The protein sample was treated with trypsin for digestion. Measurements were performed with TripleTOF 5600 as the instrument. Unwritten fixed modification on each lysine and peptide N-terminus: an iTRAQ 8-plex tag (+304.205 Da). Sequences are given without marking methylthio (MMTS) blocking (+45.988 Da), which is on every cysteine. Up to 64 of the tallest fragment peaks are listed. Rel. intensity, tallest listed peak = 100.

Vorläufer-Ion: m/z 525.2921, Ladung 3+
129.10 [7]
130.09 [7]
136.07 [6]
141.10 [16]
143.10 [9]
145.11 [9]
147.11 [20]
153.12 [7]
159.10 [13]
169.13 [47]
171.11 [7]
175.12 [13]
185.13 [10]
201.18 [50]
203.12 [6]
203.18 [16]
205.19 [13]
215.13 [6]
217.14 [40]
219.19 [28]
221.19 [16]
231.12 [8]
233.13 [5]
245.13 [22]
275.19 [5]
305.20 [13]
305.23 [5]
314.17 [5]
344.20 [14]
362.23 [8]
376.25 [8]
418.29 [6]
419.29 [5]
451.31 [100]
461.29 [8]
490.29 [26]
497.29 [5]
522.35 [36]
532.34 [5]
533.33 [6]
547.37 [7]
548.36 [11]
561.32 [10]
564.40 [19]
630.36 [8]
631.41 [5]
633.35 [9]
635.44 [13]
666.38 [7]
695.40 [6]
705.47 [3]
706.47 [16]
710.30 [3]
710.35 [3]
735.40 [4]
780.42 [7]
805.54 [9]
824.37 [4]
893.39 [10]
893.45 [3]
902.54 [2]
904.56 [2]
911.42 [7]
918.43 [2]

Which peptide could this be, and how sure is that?
ANACNSVIK [near certain, 99%]

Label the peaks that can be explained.
m/z 376.25: b1
m/z 451.31: y1
m/z 490.29: b2
m/z 533.33: a3
m/z 547.37: y2-NH3
m/z 561.32: b3
m/z 564.40: y2
m/z 824.37: b5
m/z 893.39: b6-H2O
m/z 911.42: b6

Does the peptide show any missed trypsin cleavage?
Missed sites: 0.

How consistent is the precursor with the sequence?
The theoretical value, m/z 525.2932, yields a relative error of -2.1 ppm.

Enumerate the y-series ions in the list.
y1 and y2.

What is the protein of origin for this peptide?
Sarcoplasmic/endoplasmic reticulum calcium ATPase 2 (ATP2A2, P16615), residues 468 to 476.